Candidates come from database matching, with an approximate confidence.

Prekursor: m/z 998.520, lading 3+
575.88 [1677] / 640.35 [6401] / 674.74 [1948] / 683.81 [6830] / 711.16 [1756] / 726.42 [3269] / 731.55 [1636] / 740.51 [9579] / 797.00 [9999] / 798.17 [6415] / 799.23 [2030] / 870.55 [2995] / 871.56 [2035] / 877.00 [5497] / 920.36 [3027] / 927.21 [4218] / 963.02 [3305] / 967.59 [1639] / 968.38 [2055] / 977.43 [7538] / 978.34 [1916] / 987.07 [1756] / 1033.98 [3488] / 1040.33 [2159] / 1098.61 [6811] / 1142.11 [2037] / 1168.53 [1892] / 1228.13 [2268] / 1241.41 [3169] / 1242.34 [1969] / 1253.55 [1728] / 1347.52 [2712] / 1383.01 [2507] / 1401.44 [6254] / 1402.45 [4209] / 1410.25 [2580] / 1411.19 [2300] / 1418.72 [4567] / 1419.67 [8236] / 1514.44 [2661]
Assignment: (+229.16)-AIEK(+229.16)YSESLLC(+57.02)SNLESATYSNR
Estimated confidence: high
Mods: a TMT 6/10/11-plex tag on the N-terminus, a TMT 6/10/11-plex tag on K4 and carbamidomethylation on C11 | Molecular formula: C123[13C]8H211N31[15N]2O44S | Theoretical neutral mass: 2992.5217 Da | Source protein: Mitochondrial import receptor subunit TOM34 (TOMM34, Q15785) | Position in protein: 212-233 | Protein's organism: Homo sapiens | Neutral mass: 2992.538 Da
Interpreted peaks: 797.00 is b10 2+ | 740.51 is b9 2+ | 977.43 is b13 2+ | 683.81 is b8 2+ | 1098.61 is b15 2+ | 798.17 is y7 | 640.35 is b7 2+ | 1401.44 is y12 | 877.00 is b11 2+ | 927.21 is y8 | 1402.45 is y12 M+1 | 1033.98 is b14 2+ | 1241.41 is y11 | 920.36 is b12 2+ | 1347.52 is y21 2+ | 1514.44 is y13 | 1410.25 is b21 2+ | 1228.13 is b18 2+ | 1040.33 is y9 | 968.38 is b13-H2O 2+ | 1142.11 is b16 2+ | 799.23 is y7 M+1 | 1242.34 is y11 M+1 | 1168.53 is b17-H2O 2+ | 711.16 is y6 | 575.88 is b6 2+

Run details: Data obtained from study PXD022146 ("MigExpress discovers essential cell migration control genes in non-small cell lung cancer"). The biological material was derived from Homo sapiens. Urea lysis, in-solution tryptic digestion, SepPAK cleanup, TMT10plex labelling, trimodal mixed-mode fractionation into 32 fractions; DDA multi-notch MS3 on Orbitrap Fusion Lumos, 1 h gradient per fraction. Sample conditions: material: cultured cells (cell lysate); medium: RPMI with 10% FBS. Proteins were proteolysed with trypsin. These are CID spectra acquired on Orbitrap Fusion Lumos. Fragment m/z values are accurate only to about 0.5.